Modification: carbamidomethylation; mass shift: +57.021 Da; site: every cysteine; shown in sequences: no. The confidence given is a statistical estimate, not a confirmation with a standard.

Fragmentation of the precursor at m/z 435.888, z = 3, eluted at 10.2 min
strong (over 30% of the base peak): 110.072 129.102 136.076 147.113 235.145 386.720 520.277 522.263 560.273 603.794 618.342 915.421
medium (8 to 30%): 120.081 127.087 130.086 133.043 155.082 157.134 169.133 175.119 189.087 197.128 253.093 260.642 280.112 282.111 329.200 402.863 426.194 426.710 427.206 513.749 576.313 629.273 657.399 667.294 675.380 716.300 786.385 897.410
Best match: VYKEEHPFEK
Assignment confidence: 99%
Mods: none; Calculated mass: 1304.6401 Da; Matched intensity: 52%; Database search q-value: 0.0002; Observed mass: 1304.642 Da; Termini: one end was not made by the enzyme; Residues whose order the peaks leave open: E5-H6, P7-E9
Assignments: immonium Y 136.076, y1-H2O+ 129.102, y8++ 522.263, y9++ 603.794, b4+ 520.277, a2+ 235.145, y1+ 147.113, immonium H 110.072, y7+ 915.421, b6+ 786.385, y1-NH3+ 130.086, y9+++ 402.863, immonium F 120.081, b4++ 260.642, y8-NH3++ 513.749, y7-H2O+ 897.410

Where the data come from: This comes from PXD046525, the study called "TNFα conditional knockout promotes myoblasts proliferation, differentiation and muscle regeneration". Material from Mus musculus was analysed. Recorded for this sample: material: primary myoblasts; genotype: floxed control (Tnf flox); time: 2 days differentiation; extract: cytoplasmic protein fraction. Digest: trypsin. Instrument: Orbitrap Exploris 480 (fragmentation by HCD).